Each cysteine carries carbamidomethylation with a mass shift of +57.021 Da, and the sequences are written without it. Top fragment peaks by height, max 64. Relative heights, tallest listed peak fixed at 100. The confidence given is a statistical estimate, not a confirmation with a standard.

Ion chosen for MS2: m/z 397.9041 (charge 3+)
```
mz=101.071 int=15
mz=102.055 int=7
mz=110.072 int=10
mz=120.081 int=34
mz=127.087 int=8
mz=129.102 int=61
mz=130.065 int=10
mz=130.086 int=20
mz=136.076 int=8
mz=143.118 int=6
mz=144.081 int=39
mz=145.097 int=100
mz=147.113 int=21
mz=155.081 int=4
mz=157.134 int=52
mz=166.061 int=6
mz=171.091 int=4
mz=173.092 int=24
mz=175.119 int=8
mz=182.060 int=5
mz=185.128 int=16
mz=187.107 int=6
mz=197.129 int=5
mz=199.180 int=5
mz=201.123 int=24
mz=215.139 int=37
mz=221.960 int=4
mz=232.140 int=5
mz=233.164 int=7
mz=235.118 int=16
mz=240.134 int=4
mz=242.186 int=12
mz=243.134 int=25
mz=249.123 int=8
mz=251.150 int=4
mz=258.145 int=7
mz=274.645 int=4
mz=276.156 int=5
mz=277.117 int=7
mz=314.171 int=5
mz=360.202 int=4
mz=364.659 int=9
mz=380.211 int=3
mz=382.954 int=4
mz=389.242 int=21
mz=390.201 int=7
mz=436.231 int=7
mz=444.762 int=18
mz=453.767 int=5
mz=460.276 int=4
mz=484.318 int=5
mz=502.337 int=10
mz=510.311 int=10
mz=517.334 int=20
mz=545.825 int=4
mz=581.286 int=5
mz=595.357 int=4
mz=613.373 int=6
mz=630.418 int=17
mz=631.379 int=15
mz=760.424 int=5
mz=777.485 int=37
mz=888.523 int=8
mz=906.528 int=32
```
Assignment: TAIEFLKLEK (99%)
Error: -0.5 ppm
Backbone bonds with an ion: 9 of 9
Source protein: Dynein axonemal heavy chain 17 (DNAH17, Q9UFH2)
Location: 433-442
Precursor neutral mass: 1190.690 Da
Fragment matches:
147.113	y1 +K
276.156	y2 +E
389.242	y3 +L
517.334	y4 +K
630.418	y5 +L
777.485	y6 +F
906.528	y7 +E
453.767	y7^2
510.311	y8^2 +I
545.825	y9^2 +A
173.092	b2 +TA
129.102	y1-18
130.086	y1-17
258.145	y2-18
888.523	y7-18
444.762	y7-18^2
155.081	b2-18
145.097	a2
157.134	internal AI-28
185.128	internal AI
215.139	internal IE-28
242.186	internal LK
243.134	internal IE
249.123	internal EF-28
277.117	internal EF
314.171	internal AIE
390.201	internal IEF
502.337	internal FLKL
102.055	imm(E)
120.081	imm(F)

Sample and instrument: Derived from Homo sapiens. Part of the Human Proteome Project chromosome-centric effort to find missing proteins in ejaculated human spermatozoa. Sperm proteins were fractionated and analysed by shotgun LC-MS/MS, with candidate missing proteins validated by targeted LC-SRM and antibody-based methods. Sample conditions: material: ejaculated spermatozoa. Cleavage enzyme: trypsin. The fragmentation method was HCD.